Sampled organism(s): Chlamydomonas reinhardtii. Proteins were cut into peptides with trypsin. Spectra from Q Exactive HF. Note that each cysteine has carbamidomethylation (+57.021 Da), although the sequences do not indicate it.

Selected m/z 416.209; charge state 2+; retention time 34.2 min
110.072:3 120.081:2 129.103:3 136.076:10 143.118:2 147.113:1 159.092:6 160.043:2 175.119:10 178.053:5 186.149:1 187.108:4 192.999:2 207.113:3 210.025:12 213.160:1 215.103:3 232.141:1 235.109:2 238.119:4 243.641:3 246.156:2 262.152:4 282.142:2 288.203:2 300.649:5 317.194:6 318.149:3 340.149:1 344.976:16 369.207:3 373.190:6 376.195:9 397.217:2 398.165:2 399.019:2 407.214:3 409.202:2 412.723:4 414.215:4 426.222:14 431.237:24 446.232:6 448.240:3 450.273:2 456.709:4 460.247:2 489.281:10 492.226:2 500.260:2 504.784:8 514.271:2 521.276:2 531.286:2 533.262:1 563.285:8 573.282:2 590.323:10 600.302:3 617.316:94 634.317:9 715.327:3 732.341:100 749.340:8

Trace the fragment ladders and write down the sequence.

The precursor m/z of 416.209 at charge 2+ translates to a neutral mass of 830.403 Da.

The y ions, taken from the C-terminus, build up from water plus a proton (19.018):
y1 175.119: +156.101 = R
y2 246.156: +71.037 = A
y3 317.194: +71.038 = A
y4 431.237: +114.043 = N
y5 617.316: +186.079 = W
y6 732.341: +115.025 = D
Delta mass, final y ion to intact peptide (MH+): 99.07 = V

Record: peptide VDWNAAR, matched; mass 830.404 Da, calculated.

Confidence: near certain
Peaks accounted for: y6 = 732.34, y5 = 617.32, y4 = 431.24, y1 = 175.12, immonium W = 159.09, y3 = 317.19, a3 = 373.19, y5-NH3++ = 300.65, a2 = 187.11, b2 = 215.10, y2 = 246.16
Likely co-fragmented peptide: LGM[+15.9949]PVYAYDAHGHGR/4 at m/z 415.70, with y2 = 232.14, b3 = 318.15, y4 = 426.22, b5 = 514.27, y6 = 634.32, y7 = 749.34